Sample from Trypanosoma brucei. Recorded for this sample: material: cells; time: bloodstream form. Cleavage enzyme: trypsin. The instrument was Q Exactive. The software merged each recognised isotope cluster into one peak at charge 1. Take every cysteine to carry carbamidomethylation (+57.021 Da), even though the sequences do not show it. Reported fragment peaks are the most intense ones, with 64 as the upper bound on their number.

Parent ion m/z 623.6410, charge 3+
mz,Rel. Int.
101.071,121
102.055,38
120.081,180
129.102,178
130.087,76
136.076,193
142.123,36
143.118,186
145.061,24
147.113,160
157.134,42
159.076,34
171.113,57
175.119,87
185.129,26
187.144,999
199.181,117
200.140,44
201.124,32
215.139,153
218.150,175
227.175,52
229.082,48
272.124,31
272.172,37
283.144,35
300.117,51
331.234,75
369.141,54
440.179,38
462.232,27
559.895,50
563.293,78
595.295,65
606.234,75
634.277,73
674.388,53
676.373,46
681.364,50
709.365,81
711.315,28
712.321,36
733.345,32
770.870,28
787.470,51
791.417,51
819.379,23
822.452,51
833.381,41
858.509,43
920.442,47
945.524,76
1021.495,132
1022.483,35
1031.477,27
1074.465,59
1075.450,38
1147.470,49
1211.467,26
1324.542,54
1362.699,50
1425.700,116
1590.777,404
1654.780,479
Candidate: TLNDM[+15.9949]RQEYEQ[+0.9840]LIAK
ID confidence: unlikely, 35%
Other contenders: TLNDM[+15.9949]RQ[+0.9840]EYEQLIAK [unlikely, 35%]
The fragments leave the site open.
Neutral mass: 1867.901 Da
Annotated peaks, assuming the first:
m/z 101.071: immonium Q
m/z 102.055: immonium E
m/z 129.102: y1-18
m/z 130.087: y1-17
m/z 136.076: immonium Y
m/z 147.113: y1
m/z 157.134: IA-28 internal
m/z 185.129: IA internal
m/z 187.144: a2
m/z 199.181: LI-28 internal
m/z 200.140: y2-18
m/z 201.124: y2-17
m/z 215.139: b2
m/z 218.150: y2
m/z 227.175: LI internal
m/z 331.234: y3
m/z 770.870: y12(2+)
m/z 819.379: y13-17(2+)
m/z 1425.700: y11
m/z 1590.777: y13-64
m/z 1654.780: y13